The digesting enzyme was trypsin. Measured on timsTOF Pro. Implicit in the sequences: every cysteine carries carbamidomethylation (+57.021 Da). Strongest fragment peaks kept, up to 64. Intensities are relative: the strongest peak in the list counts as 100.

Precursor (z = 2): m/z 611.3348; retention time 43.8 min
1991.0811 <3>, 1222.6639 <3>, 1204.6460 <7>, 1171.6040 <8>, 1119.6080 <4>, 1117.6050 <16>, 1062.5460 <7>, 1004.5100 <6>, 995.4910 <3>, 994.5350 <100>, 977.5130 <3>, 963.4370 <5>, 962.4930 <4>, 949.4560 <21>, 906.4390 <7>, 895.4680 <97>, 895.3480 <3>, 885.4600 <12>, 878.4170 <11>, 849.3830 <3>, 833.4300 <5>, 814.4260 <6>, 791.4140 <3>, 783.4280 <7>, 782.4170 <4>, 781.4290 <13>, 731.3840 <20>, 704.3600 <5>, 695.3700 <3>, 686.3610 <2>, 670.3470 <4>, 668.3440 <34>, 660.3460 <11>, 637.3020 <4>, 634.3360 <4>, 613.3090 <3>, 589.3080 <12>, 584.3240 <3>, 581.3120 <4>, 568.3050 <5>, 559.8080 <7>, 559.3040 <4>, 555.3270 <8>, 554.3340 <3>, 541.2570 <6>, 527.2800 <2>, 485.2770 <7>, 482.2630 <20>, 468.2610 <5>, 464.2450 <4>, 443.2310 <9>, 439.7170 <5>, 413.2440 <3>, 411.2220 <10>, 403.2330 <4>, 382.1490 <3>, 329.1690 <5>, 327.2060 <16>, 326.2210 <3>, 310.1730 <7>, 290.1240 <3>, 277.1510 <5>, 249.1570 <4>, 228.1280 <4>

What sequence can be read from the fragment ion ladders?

The precursor at m/z 611.3348 with charge 2+ has a neutral mass of 1220.655 Da.

y series, C-terminal end first, starting from the mass of water plus a proton (19.018):
y2 310.1730: +291.1552 = perhaps K + Y (order unknown)
y3 411.2220: +101.0490 = T
y4 482.2630: +71.0410 = A
y5 668.3440: +186.0810 = W
y6 781.4290: +113.0850 = L/I
y7 895.4680: +114.0390 = N
y8 994.5350: +99.0670 = V
From the end of the y ladder to the whole peptide (MH+): 227.13 = perhaps A + R, or L/I + N, or Q + V (order unknown)

b series from the N-terminal end, starting value H+ (1.007):
b 327.2060: +326.1987 = a gap that this step does not resolve
b 554.3340: +227.1280 = perhaps A + R, or L/I + N, or Q + V (order unknown)

Result: [227.13 Da]VNLWAT[291.1552 Da], incomplete where a mass is shown. Leu and Ile weigh the same, so both are written L.

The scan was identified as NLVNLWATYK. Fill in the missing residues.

NL accounts for the 227.13 gap (calc. 227.127).
YK accounts for the 291.1552 gap (calc. 291.158).
Its calculated mass is 1220.655 Da, and the precursor gives 1220.655.

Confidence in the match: 99%
Assignments: y2 (310.1730); y3 (411.2220); y4 (482.2630); y5 (668.3440); y6 (781.4290); y7 (895.4680); y8 (994.5350); b3 (327.2060); b5 (554.3340); y4-H2O (464.2450); y7-NH3++ (439.7170); y8-NH3 (977.5130)